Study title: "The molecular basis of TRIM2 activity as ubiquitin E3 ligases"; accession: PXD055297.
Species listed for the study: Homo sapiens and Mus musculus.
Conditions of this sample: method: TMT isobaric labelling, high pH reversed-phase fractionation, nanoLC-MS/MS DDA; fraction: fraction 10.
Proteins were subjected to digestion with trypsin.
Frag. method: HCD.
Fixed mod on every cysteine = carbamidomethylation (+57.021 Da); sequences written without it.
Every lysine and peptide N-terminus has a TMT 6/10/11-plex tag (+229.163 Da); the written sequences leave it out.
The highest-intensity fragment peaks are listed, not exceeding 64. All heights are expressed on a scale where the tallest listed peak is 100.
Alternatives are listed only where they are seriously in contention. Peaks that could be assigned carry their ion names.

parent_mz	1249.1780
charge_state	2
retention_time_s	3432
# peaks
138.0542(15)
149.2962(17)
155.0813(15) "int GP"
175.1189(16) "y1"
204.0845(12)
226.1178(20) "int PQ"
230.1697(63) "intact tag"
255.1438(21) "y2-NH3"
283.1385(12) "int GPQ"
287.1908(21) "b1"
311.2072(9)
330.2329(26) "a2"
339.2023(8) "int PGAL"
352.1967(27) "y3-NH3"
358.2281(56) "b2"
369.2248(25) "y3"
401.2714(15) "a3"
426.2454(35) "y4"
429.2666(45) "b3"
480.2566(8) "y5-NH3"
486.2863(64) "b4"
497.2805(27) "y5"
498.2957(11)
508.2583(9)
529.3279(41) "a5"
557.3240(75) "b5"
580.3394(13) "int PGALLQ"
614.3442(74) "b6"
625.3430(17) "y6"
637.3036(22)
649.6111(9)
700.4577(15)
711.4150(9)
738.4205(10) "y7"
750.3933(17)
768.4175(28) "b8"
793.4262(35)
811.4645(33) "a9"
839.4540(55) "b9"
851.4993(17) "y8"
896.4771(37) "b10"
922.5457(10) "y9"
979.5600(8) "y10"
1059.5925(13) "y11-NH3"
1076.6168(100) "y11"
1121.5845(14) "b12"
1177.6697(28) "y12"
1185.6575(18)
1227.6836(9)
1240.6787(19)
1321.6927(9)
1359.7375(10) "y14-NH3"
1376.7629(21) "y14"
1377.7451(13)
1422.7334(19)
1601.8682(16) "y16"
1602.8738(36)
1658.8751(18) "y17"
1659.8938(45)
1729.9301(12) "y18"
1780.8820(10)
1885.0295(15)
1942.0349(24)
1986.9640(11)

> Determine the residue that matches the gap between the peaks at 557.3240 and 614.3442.
Between the peaks lies a gap of 57.0202, matching glycine (G), for which the residue mass is 57.0215.

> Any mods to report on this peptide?
No.

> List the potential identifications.
GAAGAGPGAGPQQATPGALLQAGPPR, probability 99%

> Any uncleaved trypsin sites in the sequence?
The peptide contains none.